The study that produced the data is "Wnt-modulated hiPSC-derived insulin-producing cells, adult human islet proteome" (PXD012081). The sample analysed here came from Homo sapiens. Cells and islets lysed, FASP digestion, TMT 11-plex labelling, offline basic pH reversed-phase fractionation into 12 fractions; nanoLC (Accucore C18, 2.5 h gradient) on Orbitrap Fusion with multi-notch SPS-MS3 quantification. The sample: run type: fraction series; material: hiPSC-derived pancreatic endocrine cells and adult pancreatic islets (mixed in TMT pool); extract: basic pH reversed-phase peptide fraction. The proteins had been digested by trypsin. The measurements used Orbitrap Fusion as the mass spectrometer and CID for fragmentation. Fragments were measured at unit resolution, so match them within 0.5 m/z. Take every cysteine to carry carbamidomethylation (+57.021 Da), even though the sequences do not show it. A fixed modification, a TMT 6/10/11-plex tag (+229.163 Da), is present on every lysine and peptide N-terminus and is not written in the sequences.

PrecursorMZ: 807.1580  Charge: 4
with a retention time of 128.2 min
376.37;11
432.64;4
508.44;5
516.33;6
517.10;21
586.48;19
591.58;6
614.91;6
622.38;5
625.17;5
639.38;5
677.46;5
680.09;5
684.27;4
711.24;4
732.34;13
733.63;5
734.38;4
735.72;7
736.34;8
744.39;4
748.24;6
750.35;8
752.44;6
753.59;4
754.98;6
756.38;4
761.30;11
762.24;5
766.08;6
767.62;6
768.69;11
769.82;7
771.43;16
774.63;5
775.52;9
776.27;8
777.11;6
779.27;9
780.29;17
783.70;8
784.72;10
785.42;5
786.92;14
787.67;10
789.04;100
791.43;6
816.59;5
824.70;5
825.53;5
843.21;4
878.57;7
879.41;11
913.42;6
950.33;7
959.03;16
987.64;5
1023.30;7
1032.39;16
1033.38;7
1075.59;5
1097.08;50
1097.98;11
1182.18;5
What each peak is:
y1 376.37
y3 622.38
y4 750.35
y7²⁺ 517.10
b14²⁺ 879.41
b15²⁺ 959.03
b17²⁺ 1097.08
y4-H2O 732.34
y7 or b16²⁺ 1032.39
Likeliest peptide: AYHEQLSVAEITNACFEPANQM[+15.9949]VK with an M+1 precursor
Confidence in the match: 80%
Other candidates: something else, probability 20%